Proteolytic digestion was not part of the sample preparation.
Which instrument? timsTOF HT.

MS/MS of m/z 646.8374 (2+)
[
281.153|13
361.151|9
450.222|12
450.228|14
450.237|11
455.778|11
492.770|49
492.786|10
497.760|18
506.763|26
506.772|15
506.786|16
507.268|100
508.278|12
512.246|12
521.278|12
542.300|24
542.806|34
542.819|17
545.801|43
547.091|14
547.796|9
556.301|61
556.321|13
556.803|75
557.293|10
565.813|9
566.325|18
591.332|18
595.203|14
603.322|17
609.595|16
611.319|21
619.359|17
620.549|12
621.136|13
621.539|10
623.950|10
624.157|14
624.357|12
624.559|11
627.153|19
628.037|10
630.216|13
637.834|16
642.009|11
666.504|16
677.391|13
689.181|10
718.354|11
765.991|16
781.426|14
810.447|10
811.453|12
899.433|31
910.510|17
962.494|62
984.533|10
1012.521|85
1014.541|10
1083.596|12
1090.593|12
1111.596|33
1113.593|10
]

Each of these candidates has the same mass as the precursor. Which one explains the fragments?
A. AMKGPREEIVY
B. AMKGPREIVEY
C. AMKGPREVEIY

AMKGPREEIVY, option A.

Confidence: 99%
Annotated peaks:
281.153  y(2)
962.494  y(8)
1090.593  y(9)
545.801  y(9)++
611.319  y(10)++
899.433  b(8)
450.222  b(8)++
1012.521  b(9)
506.763  b(9)++
1111.596  b(10)
556.301  b(10)++
497.760  b(9)-H2O++
547.796  b(10)-NH3++
984.533  a(9)
1083.596  a(10)
637.834  prec-H2O++
512.246  internal-PREE
556.803  b(10)++ 13C